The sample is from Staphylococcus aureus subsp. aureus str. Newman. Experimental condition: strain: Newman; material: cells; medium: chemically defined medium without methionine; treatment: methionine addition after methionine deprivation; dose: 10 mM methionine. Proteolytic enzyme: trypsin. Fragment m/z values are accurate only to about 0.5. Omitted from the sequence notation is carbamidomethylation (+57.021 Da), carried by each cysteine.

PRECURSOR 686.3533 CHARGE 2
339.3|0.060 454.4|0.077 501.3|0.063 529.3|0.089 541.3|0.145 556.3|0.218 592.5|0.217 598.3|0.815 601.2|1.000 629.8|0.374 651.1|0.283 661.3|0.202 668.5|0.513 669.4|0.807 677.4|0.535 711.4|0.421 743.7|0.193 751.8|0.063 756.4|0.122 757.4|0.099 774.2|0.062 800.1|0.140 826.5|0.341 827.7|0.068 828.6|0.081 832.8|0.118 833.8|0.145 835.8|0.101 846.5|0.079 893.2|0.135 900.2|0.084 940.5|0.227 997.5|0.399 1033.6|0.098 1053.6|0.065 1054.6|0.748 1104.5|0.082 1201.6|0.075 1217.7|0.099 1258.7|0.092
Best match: LGFGGNDLGSDALK[Label:13C(6)15N(2)]
ID confidence: confident
PTMs: a heavy SILAC label on K14
Formula: C53[13C]6H94N14[15N]2O21
Cleavages seen: 13 of 13
Organism: Staphylococcus aureus
Neutral mass: 1370.692 Da
Order not fixed by the main ion series: none
Fragment assignments:
601.2: y12^2
598.3: y6
1054.6: y11
677.4: precursor-H2O^2
711.4: y7
997.5: y10
629.8: y13^2
826.5: y8
940.5: y9
592.5: y12-H2O^2
661.3: b7
541.3: y5
756.4: b8-H2O
1217.7: b13
1033.6: b11
1258.7: y13
529.3: b6-NH3
1104.5: b12
454.4: y4
1201.6: y12
339.3: y3